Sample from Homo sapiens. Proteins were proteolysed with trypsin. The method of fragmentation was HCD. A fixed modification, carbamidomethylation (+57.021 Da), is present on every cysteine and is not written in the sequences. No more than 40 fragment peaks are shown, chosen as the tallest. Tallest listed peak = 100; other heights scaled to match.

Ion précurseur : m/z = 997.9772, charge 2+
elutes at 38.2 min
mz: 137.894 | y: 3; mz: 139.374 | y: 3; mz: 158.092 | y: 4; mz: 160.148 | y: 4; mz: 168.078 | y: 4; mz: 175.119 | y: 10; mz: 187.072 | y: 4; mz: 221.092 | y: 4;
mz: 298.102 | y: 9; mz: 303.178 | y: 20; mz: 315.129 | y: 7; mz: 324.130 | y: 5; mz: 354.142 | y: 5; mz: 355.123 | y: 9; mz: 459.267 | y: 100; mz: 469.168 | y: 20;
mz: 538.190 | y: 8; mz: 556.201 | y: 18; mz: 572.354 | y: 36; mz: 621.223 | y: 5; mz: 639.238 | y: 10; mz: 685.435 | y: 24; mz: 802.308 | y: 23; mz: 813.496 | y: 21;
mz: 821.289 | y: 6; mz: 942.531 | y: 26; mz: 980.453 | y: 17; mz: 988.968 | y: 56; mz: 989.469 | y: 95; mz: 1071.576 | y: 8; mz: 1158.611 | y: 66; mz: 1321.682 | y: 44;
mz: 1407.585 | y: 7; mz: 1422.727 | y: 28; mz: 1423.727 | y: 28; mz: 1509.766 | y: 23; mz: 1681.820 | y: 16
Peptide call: QGEGNSTYSEEQLLGVQR
Chance of being right: 0.99
Mods: none | Mass error: +2.9 ppm | Bond coverage: 13 of 17 | Protein: DnaJ homolog subfamily C member 18 (DNAJC18, Q9H819) | Species: Homo sapiens | Precursor neutral mass: 1993.940 Da
Matched peaks:
mz,ion
459.267,y_4
989.469,p-NH3(2+)
1158.611,y_10
988.968,p-H2O(2+)
1321.682,y_11
572.354,y_5
1423.727,y_12+i
1422.727,y_12
942.531,y_8
685.435,y_6
1509.766,y_13
813.496,y_7
469.168,b_5-NH3
303.178,y_2
556.201,b_6-NH3
175.119,y_1
355.123,b_4-NH3
298.102,b_3-NH3
1071.576,y_9
315.129,b_3
354.142,b_4-H2O
168.078,b_2-H2O
158.092,a_2
187.072,int. GE